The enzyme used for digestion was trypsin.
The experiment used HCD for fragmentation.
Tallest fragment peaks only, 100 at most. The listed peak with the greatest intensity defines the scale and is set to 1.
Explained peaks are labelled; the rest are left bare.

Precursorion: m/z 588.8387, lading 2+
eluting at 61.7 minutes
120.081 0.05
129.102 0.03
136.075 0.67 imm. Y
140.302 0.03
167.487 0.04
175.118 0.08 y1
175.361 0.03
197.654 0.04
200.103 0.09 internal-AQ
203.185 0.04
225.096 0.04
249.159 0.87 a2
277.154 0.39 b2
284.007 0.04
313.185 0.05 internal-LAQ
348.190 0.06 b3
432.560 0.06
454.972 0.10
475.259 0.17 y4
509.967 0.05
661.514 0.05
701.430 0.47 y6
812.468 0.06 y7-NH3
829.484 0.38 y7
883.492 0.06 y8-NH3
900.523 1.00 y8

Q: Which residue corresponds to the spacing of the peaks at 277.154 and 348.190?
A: Observed difference: 71.036. Matching residue: alanine (A). Residue mass: 71.037.

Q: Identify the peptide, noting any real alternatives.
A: YLAQLLNSVR, 99%

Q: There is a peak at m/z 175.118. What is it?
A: The m/z 175.118 peak is y1, meaning the last residue (R), charge 1+.